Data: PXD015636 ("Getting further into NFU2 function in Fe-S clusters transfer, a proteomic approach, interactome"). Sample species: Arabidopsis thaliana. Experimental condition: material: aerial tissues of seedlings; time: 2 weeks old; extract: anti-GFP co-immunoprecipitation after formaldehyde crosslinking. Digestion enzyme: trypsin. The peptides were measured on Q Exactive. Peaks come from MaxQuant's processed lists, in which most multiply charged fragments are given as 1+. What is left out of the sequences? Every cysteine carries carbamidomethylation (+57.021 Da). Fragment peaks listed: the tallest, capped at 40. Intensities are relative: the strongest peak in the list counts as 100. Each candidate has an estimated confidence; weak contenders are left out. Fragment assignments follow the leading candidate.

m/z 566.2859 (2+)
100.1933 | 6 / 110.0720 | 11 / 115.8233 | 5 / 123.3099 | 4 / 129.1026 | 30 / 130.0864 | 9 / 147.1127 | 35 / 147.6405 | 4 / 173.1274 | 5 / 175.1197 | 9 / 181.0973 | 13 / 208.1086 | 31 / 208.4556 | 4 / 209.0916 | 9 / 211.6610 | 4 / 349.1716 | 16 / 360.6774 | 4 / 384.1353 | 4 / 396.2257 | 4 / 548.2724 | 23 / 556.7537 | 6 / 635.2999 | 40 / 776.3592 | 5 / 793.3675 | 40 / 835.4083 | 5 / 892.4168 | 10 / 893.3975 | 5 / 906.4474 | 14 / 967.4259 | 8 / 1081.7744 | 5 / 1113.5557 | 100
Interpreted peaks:
* 147.1127 = y1+ +K
* 349.1716 = y3+ +SD
* 548.2724 = y5+ +AQ
* 635.2999 = y6+ +S
* 793.3675 = y8+ +GT
* 906.4474 = y9+ +I
* 396.2257 = b4+
* 129.1026 = y1-H2O+
* 130.0864 = y1-NH3+
* 208.1086 = b2-H2O+
* 209.0916 = b2-NH3+
Match: QPIGTSAQSDK
ID confidence: confident
Calculated monoisotopic mass: 1130.5568 Da; Intensity explained: 54%; Bonds covered: 7 of 10; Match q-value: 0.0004